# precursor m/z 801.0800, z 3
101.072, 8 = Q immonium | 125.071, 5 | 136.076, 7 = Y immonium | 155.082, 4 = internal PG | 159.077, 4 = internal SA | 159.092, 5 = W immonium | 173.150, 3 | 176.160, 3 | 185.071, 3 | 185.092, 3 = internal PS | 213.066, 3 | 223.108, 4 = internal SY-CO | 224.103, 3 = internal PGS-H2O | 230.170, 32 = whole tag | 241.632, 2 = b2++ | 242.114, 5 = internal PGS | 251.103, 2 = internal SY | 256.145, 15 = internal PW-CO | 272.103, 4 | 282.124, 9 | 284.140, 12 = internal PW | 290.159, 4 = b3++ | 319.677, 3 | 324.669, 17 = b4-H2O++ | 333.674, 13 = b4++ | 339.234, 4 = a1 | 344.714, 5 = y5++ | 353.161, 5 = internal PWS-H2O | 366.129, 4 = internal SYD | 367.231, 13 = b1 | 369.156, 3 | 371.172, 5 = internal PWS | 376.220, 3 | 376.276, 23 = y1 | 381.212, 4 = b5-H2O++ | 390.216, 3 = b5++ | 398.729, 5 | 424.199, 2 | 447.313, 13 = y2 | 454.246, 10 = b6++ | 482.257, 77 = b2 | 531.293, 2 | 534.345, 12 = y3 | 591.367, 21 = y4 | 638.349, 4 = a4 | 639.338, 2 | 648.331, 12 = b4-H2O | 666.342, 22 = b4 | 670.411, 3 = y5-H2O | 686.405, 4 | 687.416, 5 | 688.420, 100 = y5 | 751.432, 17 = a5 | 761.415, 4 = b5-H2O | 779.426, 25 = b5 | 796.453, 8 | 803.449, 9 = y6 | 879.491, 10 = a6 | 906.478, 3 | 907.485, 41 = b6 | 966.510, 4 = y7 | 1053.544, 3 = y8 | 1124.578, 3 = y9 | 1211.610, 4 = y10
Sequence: [TMT6plex]-HDPSLQPWSASYDPGSAK[TMT6plex]
How sure: 99%
Competing matches: -
Formula: C102[13C]8H163N25[15N]2O33
Precursor mass error: +2.7 ppm
Matched intensity: 89%
Bonds covered: 16 of 17
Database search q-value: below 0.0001
Taxon: Mus musculus
Neutral mass: 2400.218 Da

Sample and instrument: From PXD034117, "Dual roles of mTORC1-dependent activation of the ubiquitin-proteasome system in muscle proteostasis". Material from Mus musculus was analysed. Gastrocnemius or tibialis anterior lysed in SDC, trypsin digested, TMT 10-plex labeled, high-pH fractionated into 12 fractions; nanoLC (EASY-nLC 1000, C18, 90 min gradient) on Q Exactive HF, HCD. Recorded for this sample: material: skeletal muscle. The protease used was trypsin. Spectra were acquired on Q Exactive HF.